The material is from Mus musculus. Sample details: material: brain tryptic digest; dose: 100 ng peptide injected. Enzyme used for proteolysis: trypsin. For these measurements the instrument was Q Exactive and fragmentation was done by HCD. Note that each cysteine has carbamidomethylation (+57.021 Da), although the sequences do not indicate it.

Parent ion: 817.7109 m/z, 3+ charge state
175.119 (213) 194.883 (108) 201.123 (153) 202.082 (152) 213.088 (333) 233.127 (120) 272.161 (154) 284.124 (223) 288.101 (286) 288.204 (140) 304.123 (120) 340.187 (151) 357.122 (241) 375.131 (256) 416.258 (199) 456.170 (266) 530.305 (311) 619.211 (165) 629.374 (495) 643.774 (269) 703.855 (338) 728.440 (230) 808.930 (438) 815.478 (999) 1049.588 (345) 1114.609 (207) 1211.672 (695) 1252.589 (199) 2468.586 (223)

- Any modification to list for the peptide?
  Yes. Mods: acetylation on the N-terminus.

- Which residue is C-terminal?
  Arginine [R].

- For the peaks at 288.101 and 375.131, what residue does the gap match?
  Peak-to-peak difference 87.030; matches serine (S), residue mass 87.032.

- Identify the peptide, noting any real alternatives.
  #1 [Acetyl]-MNSSSSTMNEEPDALSVVNQLR (confidence 0.99)

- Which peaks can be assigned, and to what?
  175.12 → y1+
201.12 → internal LS
202.08 → internal NS
213.09 → internal PD
272.16 → internal ALS
284.12 → internal PDA
288.10 → b2+
288.20 → y2+
357.12 → b3-H2O+
375.13 → b3+
416.26 → y3+
530.31 → y4+
619.21 → b6-NH3+
629.37 → y5+
728.44 → y6+
815.48 → y7+
1114.61 → y10+
1211.67 → y11+